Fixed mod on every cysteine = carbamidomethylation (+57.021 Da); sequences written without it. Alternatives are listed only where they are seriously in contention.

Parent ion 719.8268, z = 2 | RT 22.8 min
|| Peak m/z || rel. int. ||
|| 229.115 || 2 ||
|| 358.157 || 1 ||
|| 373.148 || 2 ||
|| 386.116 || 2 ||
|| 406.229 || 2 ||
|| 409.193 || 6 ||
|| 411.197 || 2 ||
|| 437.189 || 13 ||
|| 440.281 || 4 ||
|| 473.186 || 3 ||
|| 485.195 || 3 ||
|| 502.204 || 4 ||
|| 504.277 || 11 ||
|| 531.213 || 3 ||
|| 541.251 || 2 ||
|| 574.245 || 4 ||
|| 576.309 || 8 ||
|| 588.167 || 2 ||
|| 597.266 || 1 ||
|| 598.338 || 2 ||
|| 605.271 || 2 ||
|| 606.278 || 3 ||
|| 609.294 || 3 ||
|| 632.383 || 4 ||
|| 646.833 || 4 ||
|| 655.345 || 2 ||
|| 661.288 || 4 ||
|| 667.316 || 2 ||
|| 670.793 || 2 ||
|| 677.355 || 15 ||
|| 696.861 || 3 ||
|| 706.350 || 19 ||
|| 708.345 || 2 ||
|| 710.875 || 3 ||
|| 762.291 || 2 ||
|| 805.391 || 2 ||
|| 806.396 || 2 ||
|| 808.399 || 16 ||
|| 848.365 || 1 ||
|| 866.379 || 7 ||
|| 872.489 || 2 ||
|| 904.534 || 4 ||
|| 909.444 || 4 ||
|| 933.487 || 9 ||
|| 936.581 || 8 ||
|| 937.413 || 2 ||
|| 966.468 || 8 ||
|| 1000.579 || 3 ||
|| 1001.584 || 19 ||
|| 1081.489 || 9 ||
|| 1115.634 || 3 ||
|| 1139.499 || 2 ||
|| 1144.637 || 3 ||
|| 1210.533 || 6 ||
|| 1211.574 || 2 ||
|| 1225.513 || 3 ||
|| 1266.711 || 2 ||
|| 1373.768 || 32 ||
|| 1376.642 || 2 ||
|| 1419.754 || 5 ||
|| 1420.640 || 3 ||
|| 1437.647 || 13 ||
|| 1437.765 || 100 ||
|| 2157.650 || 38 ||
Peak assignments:
y6 576.309
y7 677.355
y8 808.399
y9 909.444
y10 966.468
y11 1081.489
y11(2+) 541.251
y12 1210.533
b2 229.115
b3 358.157
b4 473.186
b7 762.291
y12-17(2+) 597.266
y13-18(2+) 661.288
Ranking: {"VEEDGTMTATATGR": "99%"}
Theoretical neutral mass: 1437.6406 Da; Matched intensity: 18%; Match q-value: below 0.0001; Precursor neutral mass: 1437.639 Da; Order not fixed by the main ion series: V1-E2, A9-R14
Probable second peptide in the scan: DVSSNACPGSGNFK/2 at m/z 720.31, with b6 574.245, y6 609.294, y7 706.350, y8 866.379, y9 937.413

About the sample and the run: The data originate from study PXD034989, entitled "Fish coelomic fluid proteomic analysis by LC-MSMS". Digestion was done with trypsin. Which instrument? timsTOF Pro.